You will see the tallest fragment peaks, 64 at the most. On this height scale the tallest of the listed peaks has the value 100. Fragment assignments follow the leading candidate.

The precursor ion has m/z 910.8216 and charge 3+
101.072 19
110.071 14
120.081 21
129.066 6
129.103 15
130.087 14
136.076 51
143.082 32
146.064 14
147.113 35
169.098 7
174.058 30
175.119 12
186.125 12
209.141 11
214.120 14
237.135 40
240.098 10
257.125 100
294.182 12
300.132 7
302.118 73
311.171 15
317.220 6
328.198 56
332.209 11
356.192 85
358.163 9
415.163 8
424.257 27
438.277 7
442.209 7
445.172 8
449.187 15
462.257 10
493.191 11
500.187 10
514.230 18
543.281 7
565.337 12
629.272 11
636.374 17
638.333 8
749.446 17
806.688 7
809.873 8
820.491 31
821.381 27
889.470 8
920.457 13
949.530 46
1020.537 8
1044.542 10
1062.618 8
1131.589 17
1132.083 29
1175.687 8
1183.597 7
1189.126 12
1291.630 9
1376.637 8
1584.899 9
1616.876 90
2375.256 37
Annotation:
147.113  y1+ +K
294.182  y2+ +F
565.337  y5+ +ASL
636.374  y6+ +A
749.446  y7+ +I
820.491  y8+ +A
949.530  y9+ +E
1062.618  y10+ +L
1175.687  y11+ +L
1616.876  y15+
1131.589  y21++
2375.256  y22+ +I
143.082  b2+ +AA
257.125  b3+ +N
356.192  b4+ +V
129.103  y1-H2O+
130.087  y1-NH3+
240.098  b3-NH3+
328.198  a4+
186.125  int NV-CO
214.120  int NV
300.132  int ANN
101.072  imm Q
120.081  imm F
1132.083  y21++ isotope
Rank 1: AANVISANNMKPESQLLEAIAASLFK
ID confidence: 99%
Elemental formula: C120H200N32O38S; Calculated monoisotopic mass: 2729.4422 Da; Backbone bonds with an ion: 14 of 25; Neutral mass: 2729.443 Da

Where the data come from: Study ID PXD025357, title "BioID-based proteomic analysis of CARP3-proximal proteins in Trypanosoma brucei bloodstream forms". Sample source (organism): Trypanosoma brucei. Sample conditions: material: cells; time: bloodstream form. Proteins were proteolysed with trypsin. Acquired on Q Exactive. The peak lists were processed by MaxQuant, which moves fragments of known charge to their 1+ m/z.